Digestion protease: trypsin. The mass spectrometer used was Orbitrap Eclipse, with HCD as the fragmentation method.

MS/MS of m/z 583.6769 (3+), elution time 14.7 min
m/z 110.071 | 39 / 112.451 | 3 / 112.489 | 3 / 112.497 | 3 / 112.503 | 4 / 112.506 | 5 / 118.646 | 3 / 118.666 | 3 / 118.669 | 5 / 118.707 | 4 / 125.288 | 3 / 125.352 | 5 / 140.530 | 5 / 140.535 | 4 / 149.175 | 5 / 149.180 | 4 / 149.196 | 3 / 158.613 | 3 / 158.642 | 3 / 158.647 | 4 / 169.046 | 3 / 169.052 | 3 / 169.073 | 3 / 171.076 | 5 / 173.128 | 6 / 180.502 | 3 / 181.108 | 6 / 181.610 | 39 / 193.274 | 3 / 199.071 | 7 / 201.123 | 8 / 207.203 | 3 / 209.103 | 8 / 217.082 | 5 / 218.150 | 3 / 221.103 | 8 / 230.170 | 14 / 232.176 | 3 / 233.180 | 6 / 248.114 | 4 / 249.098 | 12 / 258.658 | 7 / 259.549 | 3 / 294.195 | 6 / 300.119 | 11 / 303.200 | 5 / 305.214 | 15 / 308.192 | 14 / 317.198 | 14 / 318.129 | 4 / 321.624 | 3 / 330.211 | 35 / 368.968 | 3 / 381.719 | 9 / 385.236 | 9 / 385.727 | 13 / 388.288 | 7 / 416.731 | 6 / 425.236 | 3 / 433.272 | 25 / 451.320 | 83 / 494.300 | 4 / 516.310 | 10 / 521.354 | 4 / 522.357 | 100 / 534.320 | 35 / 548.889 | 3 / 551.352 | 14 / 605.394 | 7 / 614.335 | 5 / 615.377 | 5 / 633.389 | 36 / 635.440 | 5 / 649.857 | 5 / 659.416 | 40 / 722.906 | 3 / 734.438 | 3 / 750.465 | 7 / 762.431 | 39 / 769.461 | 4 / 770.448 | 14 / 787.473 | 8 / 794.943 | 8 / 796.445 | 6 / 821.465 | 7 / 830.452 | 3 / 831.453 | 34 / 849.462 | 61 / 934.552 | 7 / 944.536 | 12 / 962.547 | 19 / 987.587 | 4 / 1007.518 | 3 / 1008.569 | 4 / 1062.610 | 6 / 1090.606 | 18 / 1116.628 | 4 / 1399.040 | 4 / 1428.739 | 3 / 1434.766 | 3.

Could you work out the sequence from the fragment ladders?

Taking the precursor at m/z 583.6769 with its charge of 3+, we get a neutral mass of 1748.009 Da.

We read the y series from the C-terminus, starting from water plus a proton (19.018):
y1 451.320: +432.302 = K(+304.21)
y2 522.357: +71.037 = A
y3 659.416: +137.059 = H
y4 787.473: +128.057 = Q
y6 987.587: +200.114 = a gap, perhaps L/I + S, or T + V
y7 1116.628: +129.041 = E
How far from the last y ion to MH+? 632.39 = a stretch that the mass alone does not identify

The b-ion series, read from the N-terminus, with a start of 1.007 (one proton):
b1 433.272: +432.265 = Q with the terminal +304.21
b2 534.320: +101.048 = T
b3 633.389: +99.069 = V
b4 762.431: +129.042 = E
b5 849.462: +87.031 = S
b6 962.547: +113.085 = L/I
b7 1090.606: +128.059 = Q
The whole peptide (MH+ - H2O) lies 640.40 above the last b ion, matching a stretch that the mass alone does not identify

Assigned peptide (tmtpro)-QTVESIQHAK(tmtpro), theoretical mass 1748.008 Da. The masses do not tell L from I, so that choice is not read from the ladders.

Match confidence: 99%
Ions assigned:
110.071 immonium H
173.128 internal-TV-CO
181.108 internal-HA-CO
199.071 internal-ES-H2O
201.123 internal-TV
209.103 internal-HA
217.082 internal-ES
305.214 whole tag
330.211 y3 2+
385.727 y4-NH3 2+
433.272 b1
451.320 y1
494.300 y6 2+
516.310 b2-H2O
522.357 y2
534.320 b2
605.394 a3
614.335 b8 2+
615.377 b3-H2O
633.389 b3
649.857 b9 2+
659.416 y3
734.438 a4
762.431 b4
769.461 y4-H2O
770.448 y4-NH3
787.473 y4
821.465 a5
831.453 b5-H2O
849.462 b5
934.552 a6
944.536 b6-H2O
962.547 b6
987.587 y6
1062.610 a7
1090.606 b7
1116.628 y7